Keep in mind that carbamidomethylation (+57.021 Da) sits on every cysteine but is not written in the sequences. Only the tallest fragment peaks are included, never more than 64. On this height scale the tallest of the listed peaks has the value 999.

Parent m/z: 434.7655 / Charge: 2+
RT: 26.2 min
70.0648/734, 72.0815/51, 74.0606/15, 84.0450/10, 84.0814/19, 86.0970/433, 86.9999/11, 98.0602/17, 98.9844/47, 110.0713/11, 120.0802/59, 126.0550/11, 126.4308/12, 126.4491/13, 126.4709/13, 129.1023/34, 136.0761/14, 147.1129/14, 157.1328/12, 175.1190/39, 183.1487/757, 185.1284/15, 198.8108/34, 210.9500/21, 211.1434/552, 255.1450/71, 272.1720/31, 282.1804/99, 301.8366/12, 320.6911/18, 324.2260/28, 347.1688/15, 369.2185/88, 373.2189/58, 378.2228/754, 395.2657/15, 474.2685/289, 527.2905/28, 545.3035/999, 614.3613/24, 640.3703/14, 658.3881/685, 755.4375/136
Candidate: LPLATTPR
Confidence: near certain
Next best: -
Calculated mass: 867.5178 Da | Mass error: -1.6 ppm | Share of listed intensity explained: 93% | Bonds covered: 7 of 7 | From protein: DUF427 domain-containing protein (SMACR_06858, A0A8S8ZPK4) | Protein positions: 62-69 | Order not shown by the fragments: none
Matched peaks:
70.0648/734 [imm. P], 72.0815/51 [?], 74.0606/15 [imm. T], 84.0450/10 [?], 84.0814/19 [?], 86.0970/433 [imm. L/I], 86.9999/11 [?], 98.0602/17 [?], 98.9844/47 [?], 110.0713/11 [?], 120.0802/59 [?], 126.0550/11 [?], 126.4308/12 [?], 126.4491/13 [?], 126.4709/13 [?], 129.1023/34 [?], 136.0761/14 [?], 147.1129/14 [?], 157.1328/12 [LA-CO internal], 175.1190/39 [y1], 183.1487/757 [a2], 185.1284/15 [LA internal], 198.8108/34 [?], 210.9500/21 [?], 211.1434/552 [b2], 255.1450/71 [y2-NH3], 272.1720/31 [y2], 282.1804/99 [PLA internal], 301.8366/12 [?], 320.6911/18 [y6-H2O^2], 324.2260/28 [b3], 347.1688/15 [?], 369.2185/88 [y7-H2O^2], 373.2189/58 [y3], 378.2228/754 [y7^2], 395.2657/15 [b4], 474.2685/289 [y4], 527.2905/28 [y5-H2O], 545.3035/999 [y5], 614.3613/24 [?], 640.3703/14 [y6-H2O], 658.3881/685 [y6], 755.4375/136 [y7]

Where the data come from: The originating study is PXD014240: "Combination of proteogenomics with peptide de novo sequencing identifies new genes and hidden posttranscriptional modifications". The sample originates from Sordaria macrospora. Sample details: strain: R19027 (wild type); genotype: wild type; genome: PRJNA391581; material: mycelium; time: 7 days; medium: BMM liquid medium; method: trypsin digestion, pH 8. Digestion enzyme: trypsin.